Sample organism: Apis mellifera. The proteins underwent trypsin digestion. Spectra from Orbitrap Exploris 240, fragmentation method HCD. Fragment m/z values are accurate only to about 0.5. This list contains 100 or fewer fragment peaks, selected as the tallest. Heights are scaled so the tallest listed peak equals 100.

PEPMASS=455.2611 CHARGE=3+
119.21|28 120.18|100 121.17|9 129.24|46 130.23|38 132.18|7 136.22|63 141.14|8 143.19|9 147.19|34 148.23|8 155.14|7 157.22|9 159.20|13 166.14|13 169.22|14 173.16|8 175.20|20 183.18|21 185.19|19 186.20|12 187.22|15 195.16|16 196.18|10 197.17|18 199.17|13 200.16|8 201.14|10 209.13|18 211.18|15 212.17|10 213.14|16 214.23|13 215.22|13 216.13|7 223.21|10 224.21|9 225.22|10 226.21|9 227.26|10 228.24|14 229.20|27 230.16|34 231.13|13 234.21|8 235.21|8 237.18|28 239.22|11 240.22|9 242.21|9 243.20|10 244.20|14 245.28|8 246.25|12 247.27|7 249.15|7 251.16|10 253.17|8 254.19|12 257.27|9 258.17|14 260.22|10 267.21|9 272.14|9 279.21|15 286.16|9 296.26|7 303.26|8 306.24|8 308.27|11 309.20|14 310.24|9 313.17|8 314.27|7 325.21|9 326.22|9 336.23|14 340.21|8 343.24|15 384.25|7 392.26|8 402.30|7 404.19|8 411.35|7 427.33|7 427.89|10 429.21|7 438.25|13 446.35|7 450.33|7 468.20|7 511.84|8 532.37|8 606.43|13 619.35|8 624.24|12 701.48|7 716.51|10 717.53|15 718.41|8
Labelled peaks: 129.24 = y1-18; 147.19 = y1; 230.16 = b2; 246.25 = y2; 303.26 = y3; 343.24 = b3; 404.19 = y4; 427.33 = y8^2; 716.51 = y7
Suggested sequence: TQLPAHAQITGVK
Chance of being right: 90%
Modified residues: none | Molecular formula: C60H102N18O18 | Matched intensity: 13% | Source protein: Eukaryotic translation initiation factor 3 subunit F (LOC413145, A0A7M7TFF6) | Neutral mass: 1362.761 Da